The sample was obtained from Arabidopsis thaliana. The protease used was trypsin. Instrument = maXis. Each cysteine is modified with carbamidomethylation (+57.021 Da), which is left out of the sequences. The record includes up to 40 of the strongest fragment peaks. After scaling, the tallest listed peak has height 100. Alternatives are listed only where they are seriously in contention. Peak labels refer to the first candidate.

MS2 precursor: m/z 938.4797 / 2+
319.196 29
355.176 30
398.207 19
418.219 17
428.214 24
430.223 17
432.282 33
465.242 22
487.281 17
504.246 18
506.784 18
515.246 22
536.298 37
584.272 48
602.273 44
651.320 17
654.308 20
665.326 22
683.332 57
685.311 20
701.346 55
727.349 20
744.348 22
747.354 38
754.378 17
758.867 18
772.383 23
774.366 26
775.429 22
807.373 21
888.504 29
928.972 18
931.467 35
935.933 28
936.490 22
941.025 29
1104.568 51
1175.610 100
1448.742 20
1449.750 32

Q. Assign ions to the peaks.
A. 1175.610 y11; 683.332 b8-H2O; 701.346 b8; 1104.568 y10; 584.272 b7-H2O; 602.273 b7; 432.282 y4; 1449.750 y14 M+1; 888.504 y8; 319.196 y3; 428.214 b5; 772.383 b9; 775.429 y7; 515.246 b6; 1448.742 y14; 754.378 b9-H2O

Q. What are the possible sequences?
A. AVADASSVASELDEVLATK (almost certain, 99%)

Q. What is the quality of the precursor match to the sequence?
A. The expected m/z is 938.4809, making the error -1.3 ppm.

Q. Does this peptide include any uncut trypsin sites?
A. No missed sites.

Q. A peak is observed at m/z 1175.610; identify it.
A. The signal at m/z 1175.610 corresponds to y11, namely the last 11 residues (ASELDEVLATK), charge 1+.